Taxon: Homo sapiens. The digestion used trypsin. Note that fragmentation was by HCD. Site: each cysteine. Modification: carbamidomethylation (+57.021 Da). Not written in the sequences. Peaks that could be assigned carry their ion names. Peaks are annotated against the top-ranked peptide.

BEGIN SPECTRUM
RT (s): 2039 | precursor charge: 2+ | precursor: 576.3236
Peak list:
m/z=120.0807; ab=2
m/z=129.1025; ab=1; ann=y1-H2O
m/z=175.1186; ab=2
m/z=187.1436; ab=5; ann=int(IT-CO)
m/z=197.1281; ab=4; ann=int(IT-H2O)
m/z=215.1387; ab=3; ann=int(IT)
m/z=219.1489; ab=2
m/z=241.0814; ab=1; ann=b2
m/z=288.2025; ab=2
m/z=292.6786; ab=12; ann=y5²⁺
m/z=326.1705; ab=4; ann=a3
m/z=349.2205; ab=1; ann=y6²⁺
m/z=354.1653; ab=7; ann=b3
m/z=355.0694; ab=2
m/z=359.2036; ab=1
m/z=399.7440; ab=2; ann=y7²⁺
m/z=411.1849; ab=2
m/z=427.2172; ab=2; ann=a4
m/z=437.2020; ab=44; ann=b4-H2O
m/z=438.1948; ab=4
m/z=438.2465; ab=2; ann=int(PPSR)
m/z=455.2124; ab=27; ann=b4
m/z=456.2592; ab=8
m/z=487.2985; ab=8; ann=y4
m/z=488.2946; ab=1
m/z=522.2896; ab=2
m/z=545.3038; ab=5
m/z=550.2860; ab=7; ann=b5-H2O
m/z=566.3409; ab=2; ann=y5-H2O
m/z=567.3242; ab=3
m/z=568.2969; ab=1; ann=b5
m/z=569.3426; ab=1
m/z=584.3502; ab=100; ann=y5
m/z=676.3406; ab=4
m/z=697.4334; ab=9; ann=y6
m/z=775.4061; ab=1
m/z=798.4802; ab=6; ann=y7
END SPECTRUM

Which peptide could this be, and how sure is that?
[-17.0265]-QEITLPPSRK
Est. probability: 0.99

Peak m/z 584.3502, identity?
At m/z 584.3502: y5, corresponding to the last 5 residues (PPSRK), charge 1+.

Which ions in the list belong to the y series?
y4, y5, y6 and y7.